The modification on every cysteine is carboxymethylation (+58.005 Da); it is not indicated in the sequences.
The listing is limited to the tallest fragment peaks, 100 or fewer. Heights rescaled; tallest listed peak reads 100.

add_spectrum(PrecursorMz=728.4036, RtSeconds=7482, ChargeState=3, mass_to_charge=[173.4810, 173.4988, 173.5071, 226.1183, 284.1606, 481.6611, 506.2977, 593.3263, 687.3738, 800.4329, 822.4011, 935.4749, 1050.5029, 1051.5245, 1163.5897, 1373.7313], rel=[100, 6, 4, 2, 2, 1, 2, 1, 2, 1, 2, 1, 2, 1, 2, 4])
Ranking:
  STILGLPQPLLDLNDSPVYK | 90%
Modifications: none
Elemental formula: C100H163N23O31
Calculated mass: 2182.1885 Da
Precursor error: +0.2 ppm
Share of listed intensity explained: 13%
Cleavages seen: 7 of 19
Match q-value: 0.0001
Neutral mass: 2182.189 Da
Residues the ladder does not order: S1-Q8, P9-L10, N14-D15, P17-K20
Peak identities: 506.2977 (y(4)), 593.3263 (y(5)), 822.4011 (y(7)), 935.4749 (y(8)), 1050.5029 (y(9)), 1163.5897 (y(10)), 1373.7313 (y(12)), 687.3738 (y(12)++), 284.1606 (b(3)-H2O)

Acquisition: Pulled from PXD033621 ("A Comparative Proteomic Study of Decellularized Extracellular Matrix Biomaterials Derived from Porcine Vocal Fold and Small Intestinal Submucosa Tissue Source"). In terms of species, the sample is from Sus scrofa. The digestion used trypsin. Data acquired on Orbitrap Fusion.